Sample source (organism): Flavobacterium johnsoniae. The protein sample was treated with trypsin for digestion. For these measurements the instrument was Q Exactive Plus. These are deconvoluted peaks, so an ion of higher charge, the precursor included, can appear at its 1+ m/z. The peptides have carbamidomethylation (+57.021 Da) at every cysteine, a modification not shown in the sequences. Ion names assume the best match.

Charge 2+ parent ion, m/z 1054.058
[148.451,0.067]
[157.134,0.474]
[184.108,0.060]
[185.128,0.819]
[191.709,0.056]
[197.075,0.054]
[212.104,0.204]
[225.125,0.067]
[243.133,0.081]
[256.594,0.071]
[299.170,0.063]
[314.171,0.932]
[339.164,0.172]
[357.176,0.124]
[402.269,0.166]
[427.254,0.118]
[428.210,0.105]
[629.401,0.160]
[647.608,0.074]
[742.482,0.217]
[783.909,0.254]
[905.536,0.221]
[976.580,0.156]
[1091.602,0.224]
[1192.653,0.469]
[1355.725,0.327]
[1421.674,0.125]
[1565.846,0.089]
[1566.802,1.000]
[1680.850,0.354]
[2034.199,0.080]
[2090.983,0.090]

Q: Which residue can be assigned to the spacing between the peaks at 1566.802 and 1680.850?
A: Between the peaks lies a gap of 114.048, matching asparagine (N), for which the residue mass is 114.043.

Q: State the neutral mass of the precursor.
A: 2106.101 Da, obtained as 2 × (m/z − 1.00728).

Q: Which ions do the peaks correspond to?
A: 157.134 a2, 184.108 int NP-CO, 185.128 b2, 212.104 int NP, 243.133 int IE, 299.170 int NLA, 314.171 b3, 339.164 int EIN-H2O, 357.176 int EIN, 402.269 y4, 427.254 b4, 629.401 y6, 742.482 y7, 783.909 y14^2, 905.536 y8, 976.580 y9, 1091.602 y10, 1192.653 y11, 1355.725 y12, 1566.802 y14, 1680.850 y15

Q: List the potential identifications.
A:
1) AIEINPNYTN(deam)AYLNLAALK, 99%

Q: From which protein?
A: Tetratricopeptide repeat-containing protein (SAMN05444388_105333, A0A1M5PDG3), residues 325 to 343; it is shared, with other genes numbering 1.

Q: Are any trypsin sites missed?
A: No missed cleavages.